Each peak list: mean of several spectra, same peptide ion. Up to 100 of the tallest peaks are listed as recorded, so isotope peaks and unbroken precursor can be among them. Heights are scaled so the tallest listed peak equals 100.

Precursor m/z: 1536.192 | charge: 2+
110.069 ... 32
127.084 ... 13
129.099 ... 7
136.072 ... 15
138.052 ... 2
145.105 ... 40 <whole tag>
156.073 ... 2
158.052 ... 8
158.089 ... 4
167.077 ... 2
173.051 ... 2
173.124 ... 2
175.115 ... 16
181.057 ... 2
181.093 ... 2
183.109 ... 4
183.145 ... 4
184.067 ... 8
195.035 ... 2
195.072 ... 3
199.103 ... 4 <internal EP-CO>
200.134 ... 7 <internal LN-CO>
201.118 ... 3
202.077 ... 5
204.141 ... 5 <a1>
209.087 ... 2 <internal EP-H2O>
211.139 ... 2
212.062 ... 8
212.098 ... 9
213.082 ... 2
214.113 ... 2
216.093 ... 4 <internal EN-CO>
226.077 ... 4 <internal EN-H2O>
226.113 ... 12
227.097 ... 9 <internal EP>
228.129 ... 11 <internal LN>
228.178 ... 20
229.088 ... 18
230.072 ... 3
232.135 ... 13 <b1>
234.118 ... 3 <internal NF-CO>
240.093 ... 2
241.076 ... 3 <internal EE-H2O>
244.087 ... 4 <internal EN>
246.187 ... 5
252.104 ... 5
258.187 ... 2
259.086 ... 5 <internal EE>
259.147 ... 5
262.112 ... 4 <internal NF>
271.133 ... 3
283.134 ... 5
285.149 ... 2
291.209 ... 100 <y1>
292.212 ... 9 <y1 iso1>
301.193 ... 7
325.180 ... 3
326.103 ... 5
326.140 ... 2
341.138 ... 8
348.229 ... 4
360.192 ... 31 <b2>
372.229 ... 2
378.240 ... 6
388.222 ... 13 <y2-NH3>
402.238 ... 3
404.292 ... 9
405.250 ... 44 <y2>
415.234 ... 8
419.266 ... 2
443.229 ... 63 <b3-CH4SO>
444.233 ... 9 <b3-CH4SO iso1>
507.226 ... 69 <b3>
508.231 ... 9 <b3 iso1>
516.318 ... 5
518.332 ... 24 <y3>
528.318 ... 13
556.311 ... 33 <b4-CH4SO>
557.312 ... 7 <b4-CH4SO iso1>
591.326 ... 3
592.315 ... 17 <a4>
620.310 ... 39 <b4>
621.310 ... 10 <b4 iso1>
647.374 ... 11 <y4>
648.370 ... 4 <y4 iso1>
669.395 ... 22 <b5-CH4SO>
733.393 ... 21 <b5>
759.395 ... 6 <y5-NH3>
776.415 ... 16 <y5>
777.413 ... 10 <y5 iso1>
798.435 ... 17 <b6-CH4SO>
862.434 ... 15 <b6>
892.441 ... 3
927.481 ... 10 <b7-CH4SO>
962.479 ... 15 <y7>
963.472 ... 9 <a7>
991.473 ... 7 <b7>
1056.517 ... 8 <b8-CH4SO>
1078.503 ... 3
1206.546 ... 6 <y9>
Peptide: (+144.10)-SQM(+15.99)ILEEEPEENFEEDADEELNK(+144.10), 99%
Modified residues: an iTRAQ 4-plex tag on the N-terminus, oxidation on M3 and an iTRAQ 4-plex tag on K23; Chemical formula: C123[13C]6H199N29[15N]2O53S; Calculated mass: 3070.3692 Da; Explained intensity: 70%; Backbone bonds with an ion: 14 of 22

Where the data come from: Species sampled: Plasmodium falciparum. Fragment ions were generated by HCD.